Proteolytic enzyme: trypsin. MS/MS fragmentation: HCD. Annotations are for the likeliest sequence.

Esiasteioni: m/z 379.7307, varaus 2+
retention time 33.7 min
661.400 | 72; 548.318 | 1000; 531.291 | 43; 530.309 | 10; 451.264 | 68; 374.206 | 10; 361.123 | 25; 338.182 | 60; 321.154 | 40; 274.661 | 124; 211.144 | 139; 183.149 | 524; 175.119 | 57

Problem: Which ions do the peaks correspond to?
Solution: 175.119 is y1, 338.182 is y2, 451.264 is y3, 548.318 is y4, 274.661 is y4++, 661.400 is y5, 211.144 is b2, 321.154 is y2-NH3, 530.309 is y4-H2O, 531.291 is y4-NH3, 183.149 is a2, 374.206 is internal-PIY

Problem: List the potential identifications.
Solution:
* PLPIYR | fairly high

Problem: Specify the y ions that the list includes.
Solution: y1, y2, y3, y4 and y5.

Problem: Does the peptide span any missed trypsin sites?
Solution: None were missed.

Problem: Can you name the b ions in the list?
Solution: b2.